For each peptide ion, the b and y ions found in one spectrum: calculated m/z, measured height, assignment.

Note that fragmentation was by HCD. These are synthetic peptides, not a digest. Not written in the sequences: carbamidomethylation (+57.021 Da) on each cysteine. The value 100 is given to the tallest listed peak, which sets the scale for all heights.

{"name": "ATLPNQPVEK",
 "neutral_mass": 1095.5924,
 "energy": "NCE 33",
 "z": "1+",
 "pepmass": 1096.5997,
 "peaks": [[147.113, 2, "y1"], [173.092, 1, "b2"], [276.155, 15, "y2"], [375.224, 4, "y3"], [383.229, 2, "b4"], [472.277, 100, "y4"], [497.272, 2, "b5"], [600.335, 6, "y5"], [625.330, 13, "b6"], [714.378, 4, "y6"], [722.383, 2, "b7"], [811.431, 85, "y7"], [821.452, 2, "b8"], [924.515, 11, "y8"], [950.494, 3, "b9"]]}

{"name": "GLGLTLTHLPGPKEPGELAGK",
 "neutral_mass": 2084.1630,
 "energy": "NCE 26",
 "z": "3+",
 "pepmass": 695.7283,
 "peaks": [[147.113, 4, "y1"], [171.113, 15, "b2"], [204.134, 9, "y2"], [228.134, 31, "b3"], [275.171, 4, "y3"], [336.190, 2, "y7++"], [341.218, 10, "b4"], [388.255, 6, "y4"], [442.266, 10, "b5"], [513.285, 3, "y10++"], [541.796, 2, "y11++"], [555.350, 3, "b6"], [590.322, 18, "y12++"], [646.864, 12, "y13++"], [656.398, 1, "b7"], [671.372, 16, "y7"], [707.906, 7, "b14++"], [715.394, 22, "y14++"], [765.917, 45, "y15++"], [793.457, 2, "b8"], [800.415, 5, "y8"], [822.459, 41, "y16++"], [849.465, 4, "b17++"], [872.983, 100, "y17++"], [906.007, 3, "b18++"], [906.541, 10, "b9"], [929.525, 9, "y18++"], [941.525, 3, "b19++"], [958.036, 50, "y19++"], [970.036, 4, "b20++"], [1060.615, 2, "b11"], [1082.584, 2, "y11"], [1179.637, 23, "y12"], [1414.805, 1, "b14"]]}

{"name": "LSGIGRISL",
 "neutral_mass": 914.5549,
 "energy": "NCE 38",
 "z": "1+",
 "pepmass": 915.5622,
 "peaks": [[201.123, 11, "b2"], [219.134, 10, "y2"], [258.145, 24, "b3"], [371.229, 7, "b4"], [545.341, 7, "y5"], [584.352, 39, "b6"], [697.436, 6, "b7"], [715.446, 7, "y7"], [784.468, 16, "b8"], [802.478, 100, "y8"]]}

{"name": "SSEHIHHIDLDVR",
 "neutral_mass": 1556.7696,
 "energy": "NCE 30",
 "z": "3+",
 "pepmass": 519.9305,
 "peaks": [[175.071, 10, "b2"], [175.119, 25, "y1"], [274.187, 71, "y2"], [389.214, 6, "y3"], [414.691, 47, "b7++"], [434.238, 81, "y7++"], [441.173, 22, "b4"], [471.233, 13, "b8++"], [502.298, 31, "y4"], [502.767, 42, "y8++"], [528.747, 27, "b9++"], [554.257, 23, "b5"], [559.309, 47, "y9++"], [617.325, 100, "y5"], [627.839, 42, "y10++"], [642.802, 41, "b11++"], [691.316, 46, "b6"], [692.360, 31, "y11++"], [730.409, 69, "y6"], [735.876, 12, "y12++"], [828.375, 22, "b7"], [867.468, 25, "y7"], [1004.527, 15, "y8"]]}

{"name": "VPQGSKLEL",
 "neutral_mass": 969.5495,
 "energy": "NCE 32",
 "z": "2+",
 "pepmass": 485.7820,
 "peaks": [[132.102, 6, "y1"], [197.128, 7, "b2"], [261.145, 2, "y2"], [325.187, 2, "b3"], [387.721, 2, "y7++"], [420.235, 1, "b8++"], [436.248, 100, "y8++"], [502.324, 2, "y4"], [589.356, 2, "y5"], [597.336, 2, "b6"], [646.377, 20, "y6"], [710.420, 1, "b7"], [774.436, 8, "y7"], [839.462, 1, "b8"], [871.488, 6, "y8"]]}